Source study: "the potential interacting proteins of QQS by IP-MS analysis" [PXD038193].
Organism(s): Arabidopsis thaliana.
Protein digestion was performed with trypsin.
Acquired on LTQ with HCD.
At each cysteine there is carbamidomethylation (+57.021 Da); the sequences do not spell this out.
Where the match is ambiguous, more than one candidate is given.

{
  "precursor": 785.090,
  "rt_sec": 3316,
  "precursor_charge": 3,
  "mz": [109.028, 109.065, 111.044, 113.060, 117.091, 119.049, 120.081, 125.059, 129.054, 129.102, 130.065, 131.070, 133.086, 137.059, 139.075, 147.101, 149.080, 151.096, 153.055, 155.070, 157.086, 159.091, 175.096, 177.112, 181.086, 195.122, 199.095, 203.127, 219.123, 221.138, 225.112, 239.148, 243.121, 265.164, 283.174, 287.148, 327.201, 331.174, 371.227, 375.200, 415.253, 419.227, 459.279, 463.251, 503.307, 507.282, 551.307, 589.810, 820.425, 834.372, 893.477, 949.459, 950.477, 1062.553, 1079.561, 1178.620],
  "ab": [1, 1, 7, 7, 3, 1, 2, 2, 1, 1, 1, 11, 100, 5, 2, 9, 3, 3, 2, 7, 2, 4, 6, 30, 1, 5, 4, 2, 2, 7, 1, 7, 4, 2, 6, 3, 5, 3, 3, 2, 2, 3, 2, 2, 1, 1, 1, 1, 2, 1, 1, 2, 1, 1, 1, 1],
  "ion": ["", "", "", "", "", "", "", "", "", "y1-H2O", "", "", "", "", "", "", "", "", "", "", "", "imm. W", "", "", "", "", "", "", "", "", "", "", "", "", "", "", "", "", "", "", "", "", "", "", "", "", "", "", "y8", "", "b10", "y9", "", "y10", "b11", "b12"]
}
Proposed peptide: IPVSSAPPGSWVLIEGVDASIMK
Probability correct: 90%
PTMs: none; Elemental formula: C107H173N25O32S; Theoretical neutral mass: 2352.2399 Da; Explained intensity: 5%